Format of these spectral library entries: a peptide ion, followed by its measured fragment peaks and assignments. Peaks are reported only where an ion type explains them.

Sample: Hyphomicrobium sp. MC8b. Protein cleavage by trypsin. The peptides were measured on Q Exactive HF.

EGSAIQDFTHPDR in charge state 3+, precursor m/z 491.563
(102.055 11) = a1+
(110.071 56) = immonium H
(112.087 3) = immonium R-NH3
(120.081 39) = immonium F
(158.092 4) = y1-NH3+
(159.077 15) = a2+
(169.061 20) = b2-H2O+
(175.119 67) = y1+
(187.071 9) = b2+
(211.119 3) = int(TH-CO)
(213.087 4) = int(PD)
(239.113 7) = int(TH)
(242.148 4) = int(IQ)
(244.093 13) = int(QD)
(256.092 21) = b3-H2O+
(262.632 18) = y4++
(273.117 3) = y2-NH3+
(290.144 7) = y2+
(313.155 3) = y5++
(327.129 15) = b4-H2O+
(357.175 3) = int(IQD)
(369.183 2) = y3-H2O+
(370.171 9) = y3-NH3+
(386.688 3) = y6++
(387.198 100) = y3+
(444.206 3) = y7++
(499.225 11) = y8-H2O++
(524.256 26) = y4+
(625.304 23) = y5+
(772.373 23) = y6+
(887.394 26) = y7+
(998.422 7) = y8-NH3+
(1015.455 7) = y8+
Estimated probability: 0.99

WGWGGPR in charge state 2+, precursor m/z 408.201
(70.065 10) = immonium P
(155.081 2) = int(GP)
(159.092 100) = immonium W
(175.118 10) = y1+
(244.108 2) = b2+
(255.145 19) = y2-NH3+
(272.170 3) = y2+
(278.136 2) = y5-NH3++
(312.165 6) = y3-NH3+
(329.193 8) = y3+
(369.186 13) = y4-NH3+
(386.215 62) = y4+
(572.291 14) = y5+
(612.283 3) = y6-NH3+
(629.315 24) = y6+
Estimated probability: 0.99

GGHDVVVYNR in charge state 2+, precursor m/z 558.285
(110.072 100) = immonium H
(112.087 7) = immonium R-NH3
(136.076 13) = immonium Y
(158.092 9) = y1-NH3+
(175.119 29) = y1+
(195.088 3) = int(GH)
(199.144 6) = int(VV)
(215.103 7) = int(DV)
(224.114 11) = a3+
(234.099 21) = b3-H2O+
(252.109 23) = b3+
(253.092 24) = int(HD)
(272.135 12) = y2-NH3+
(278.113 4) = int(YN)
(289.162 2) = y2+
(310.114 3) = int(GHD)
(314.171 11) = int(DVV)
(349.126 4) = b4-H2O+
(367.136 36) = b4+
(435.198 10) = y3-NH3+
(438.208 7) = a5+
(452.224 10) = y3+
(466.206 12) = b5+
(534.269 3) = y4-NH3+
(551.293 21) = y4+
(633.330 2) = y5-NH3+
(650.362 35) = y5+
(749.432 32) = y6+
(864.455 38) = y7+
Estimated probability: 0.99

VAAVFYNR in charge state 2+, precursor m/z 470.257
(72.081 100) = immonium V
(87.056 2) = immonium N
(112.087 5) = immonium R-NH3
(120.081 19) = immonium F
(136.076 33) = immonium Y
(143.118 65) = a2+
(158.092 6) = y1-NH3+
(171.113 64) = b2+
(175.119 22) = y1+
(219.149 2) = int(VF-CO)
(242.150 27) = b3+
(247.144 2) = int(VF)
(272.135 13) = y2-NH3+
(278.114 2) = int(YN)
(283.144 8) = int(FY-CO)
(289.160 4) = y2+
(311.137 2) = int(FY)
(318.182 2) = int(AVF)
(435.200 7) = y3-NH3+
(452.223 13) = y3+
(582.270 7) = y4-NH3+
(599.293 36) = y4+
(698.363 12) = y5+
(769.397 20) = y6+
(840.432 10) = y7+
Estimated probability: 0.99